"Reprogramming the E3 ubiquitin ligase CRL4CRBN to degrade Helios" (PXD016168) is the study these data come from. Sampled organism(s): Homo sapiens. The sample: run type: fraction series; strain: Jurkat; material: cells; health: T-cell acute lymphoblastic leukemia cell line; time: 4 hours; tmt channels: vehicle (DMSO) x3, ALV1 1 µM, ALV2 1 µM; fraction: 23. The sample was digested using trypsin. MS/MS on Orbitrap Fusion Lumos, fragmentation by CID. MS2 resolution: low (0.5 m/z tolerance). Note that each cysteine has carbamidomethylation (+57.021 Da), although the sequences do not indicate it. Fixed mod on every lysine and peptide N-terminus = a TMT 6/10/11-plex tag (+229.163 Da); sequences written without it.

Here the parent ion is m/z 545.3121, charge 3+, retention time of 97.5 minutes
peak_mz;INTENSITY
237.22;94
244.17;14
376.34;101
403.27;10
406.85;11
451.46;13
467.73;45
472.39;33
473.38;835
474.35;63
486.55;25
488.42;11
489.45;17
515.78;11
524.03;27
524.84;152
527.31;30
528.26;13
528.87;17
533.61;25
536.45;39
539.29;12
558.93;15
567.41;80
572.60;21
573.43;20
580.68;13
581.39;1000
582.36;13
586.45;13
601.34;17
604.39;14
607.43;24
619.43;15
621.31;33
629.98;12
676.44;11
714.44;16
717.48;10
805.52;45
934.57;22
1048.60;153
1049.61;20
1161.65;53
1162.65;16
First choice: LEFGEENLPK - very high
Chemical formula: C69[13C]8H122N14[15N]2O22
Calculated monoisotopic mass: 1632.9129 Da
Mass error: +1.0 ppm
Intensity explained: 82%
Backbone bonds with an ion: 6 of 9
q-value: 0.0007
From protein: A-kinase anchor protein 9 (AKAP9, Q99996)
Taxon: Homo sapiens
Precursor neutral mass: 1632.914 Da
Order not shown by the fragments: L1-E2, F3-E5
Ion assignments: y(1)+ 376.34, y(2)+ 473.38, y(2)++ 237.22, b(2)+ 472.39, b(5)+ 805.52, b(6)+ 934.57, b(6)++ 467.73, b(7)+ 1048.60, b(7)++ 524.84, b(8)+ 1161.65, b(8)++ 581.39, b(8)-H2O++ 572.60, y(2)+ 13C 474.35, b(7)+ 13C 1049.61